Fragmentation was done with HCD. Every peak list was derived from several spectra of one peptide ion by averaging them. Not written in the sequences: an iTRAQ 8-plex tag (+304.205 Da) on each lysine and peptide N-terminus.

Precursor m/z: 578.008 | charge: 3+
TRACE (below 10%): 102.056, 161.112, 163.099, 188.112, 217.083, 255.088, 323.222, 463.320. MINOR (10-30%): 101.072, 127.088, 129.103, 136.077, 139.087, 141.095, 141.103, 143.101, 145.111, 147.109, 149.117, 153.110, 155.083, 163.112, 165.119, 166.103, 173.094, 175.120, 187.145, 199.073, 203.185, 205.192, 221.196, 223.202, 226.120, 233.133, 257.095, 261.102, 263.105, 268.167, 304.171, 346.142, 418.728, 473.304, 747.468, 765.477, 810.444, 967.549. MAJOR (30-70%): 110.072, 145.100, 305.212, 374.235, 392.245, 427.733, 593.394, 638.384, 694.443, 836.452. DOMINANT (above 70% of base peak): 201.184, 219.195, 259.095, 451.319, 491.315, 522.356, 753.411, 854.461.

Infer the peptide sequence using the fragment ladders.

The 3+ precursor ion, m/z 578.008, has neutral mass 1731.002 Da.

y series | from C-terminus | start H2O + H+ (19.018):
y1 451.319: +432.301 = K(+304.21)
y2 522.356: +71.037 = A
y3 593.394: +71.038 = A
y4 694.443: +101.049 = T
y5 765.477: +71.034 = A
Spacing between the final y ion and MH+: 966.53 = a gap, left open

b series (read from the N-terminus; start 1.007, a proton):
b1 392.245: +391.238 = S with the terminal +304.21
b2 491.315: +99.070 = V
b3 638.384: +147.069 = F
b4 753.411: +115.027 = D
b5 854.461: +101.050 = T
b6 967.549: +113.088 = L/I

The peptide matched here is SVFDTLATAAK; its mass is calculated as 1731.003 Da. Caveat: nothing in these steps tells L from I.

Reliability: confident, 99%
Peak identities: 451.319 = y1 +K, 522.356 = y2 +A, 593.394 = y3 +A, 694.443 = y4 +T, 765.477 = y5 +A, 392.245 = b1 +S, 491.315 = b2 +V, 638.384 = b3 +F, 753.411 = b4 +D, 854.461 = b5 +T, 967.549 = b6 +L, 747.468 = y5-H2O, 374.235 = y5-H2O++, 473.304 = b2-H2O, 836.452 = b5-H2O, 463.320 = a2, 145.100 = internal-AT-CO, 155.083 = internal-AT-H2O, 173.094 = internal-AT, 199.073 = internal-DT-H2O, 217.083 = internal-DT, 263.105 = internal-FD, 305.212 = whole tag